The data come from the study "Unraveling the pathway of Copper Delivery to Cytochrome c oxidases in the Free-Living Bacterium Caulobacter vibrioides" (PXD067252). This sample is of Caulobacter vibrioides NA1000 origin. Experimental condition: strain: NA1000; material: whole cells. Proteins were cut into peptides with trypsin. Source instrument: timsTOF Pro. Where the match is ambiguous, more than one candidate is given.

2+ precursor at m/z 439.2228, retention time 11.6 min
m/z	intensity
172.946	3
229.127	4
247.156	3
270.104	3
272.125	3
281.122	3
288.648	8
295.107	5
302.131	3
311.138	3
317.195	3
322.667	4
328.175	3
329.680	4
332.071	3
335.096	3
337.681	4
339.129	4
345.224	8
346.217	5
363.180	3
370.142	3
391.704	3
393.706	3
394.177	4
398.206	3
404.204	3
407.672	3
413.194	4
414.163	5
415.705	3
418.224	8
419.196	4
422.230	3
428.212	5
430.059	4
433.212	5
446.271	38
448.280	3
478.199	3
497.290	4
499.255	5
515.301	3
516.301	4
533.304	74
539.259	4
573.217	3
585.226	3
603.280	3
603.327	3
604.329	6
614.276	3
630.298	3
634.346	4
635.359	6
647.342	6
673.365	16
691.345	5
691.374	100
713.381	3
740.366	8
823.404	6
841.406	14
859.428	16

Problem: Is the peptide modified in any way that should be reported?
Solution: No, none to report.

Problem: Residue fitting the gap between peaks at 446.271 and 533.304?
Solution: The step is 87.033; serine (S) has residue mass 87.032 and matches it.

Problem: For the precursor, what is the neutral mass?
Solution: 876.431 Da, found by subtracting 1.00728 from the m/z and multiplying the difference by 2.

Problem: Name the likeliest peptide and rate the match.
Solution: GEGTSTVAR [0.99]

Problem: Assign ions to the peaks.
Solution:
229.13 → y2-NH3
345.22 → y3
414.16 → b5-H2O
446.27 → y4
533.30 → y5
614.28 → b7-H2O
634.35 → y6
673.37 → y7-H2O
691.37 → y7

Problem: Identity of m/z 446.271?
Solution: The ion at m/z 446.271 is y4, corresponding to the last 4 residues (TVAR), charge 1+.

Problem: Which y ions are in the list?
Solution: y3, y4, y5, y6 and y7.